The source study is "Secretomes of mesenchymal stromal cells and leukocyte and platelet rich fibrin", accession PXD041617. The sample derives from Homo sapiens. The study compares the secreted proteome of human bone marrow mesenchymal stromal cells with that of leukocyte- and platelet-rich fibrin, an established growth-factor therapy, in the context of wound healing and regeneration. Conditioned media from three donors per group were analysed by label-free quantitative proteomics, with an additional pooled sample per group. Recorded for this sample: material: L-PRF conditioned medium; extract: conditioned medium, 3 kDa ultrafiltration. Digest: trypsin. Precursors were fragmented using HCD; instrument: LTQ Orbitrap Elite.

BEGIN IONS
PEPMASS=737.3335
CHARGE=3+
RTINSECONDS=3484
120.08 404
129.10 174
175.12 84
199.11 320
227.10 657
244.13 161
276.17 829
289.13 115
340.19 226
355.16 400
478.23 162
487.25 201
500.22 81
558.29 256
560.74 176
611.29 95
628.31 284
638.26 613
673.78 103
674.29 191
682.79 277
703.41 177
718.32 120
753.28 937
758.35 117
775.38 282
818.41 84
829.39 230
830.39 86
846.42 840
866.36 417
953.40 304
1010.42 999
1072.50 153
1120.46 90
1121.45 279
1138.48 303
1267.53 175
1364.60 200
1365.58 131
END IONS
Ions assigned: [(175.12, "y(1) +R"), (276.17, "y(2) +T"), (478.23, "y(4) +SD"), (638.26, "y(5) +C[+57.0215]"), (753.28, "y(6) +D"), (866.36, "y(7) +L"), (953.40, "y(8) +S"), (1010.42, "y(9) +G"), (1138.48, "y(10) +Q"), (1267.53, "y(11) +E"), (682.79, "y(12)(2+) +P"), (718.32, "y(13)(2+) +A"), (289.13, "b(2) +KC[+57.0215]"), (628.31, "b(5) +PEL"), (775.38, "b(6) +F"), (846.42, "b(7) +A"), (1072.50, "b(9) +PE"), (1120.46, "y(10)-18"), (1121.45, "y(10)-17"), (560.74, "y(10)-18(2+)"), (673.78, "y(12)-18(2+)"), (611.29, "b(5)-17"), (758.35, "b(6)-17"), (829.39, "b(7)-17"), (199.11, "int. PE-28"), (227.10, "int. PE"), (340.19, "int. PEL"), (355.16, "int. PEQ"), (487.25, "int. PELF"), (500.22, "int. C[+57.0215]PEL"), (558.29, "int. PELFA"), (120.08, "F immonium")]
Leading candidate: KC[+57.0215]PELFAPEQGSLDC[+57.0215]SDTR
Match confidence: 99%
Also possible: none
Molecular formula: C91H144N26O34S2
Calculated mass: 2208.9780 Da
Precursor error: +0.3 ppm
Intensity explained: 90%
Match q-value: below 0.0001
Source protein: P-selectin (SELP, P16109)
Position in protein: 571-589
Order taken from the database: K1-C2, P3-L5, S16-D17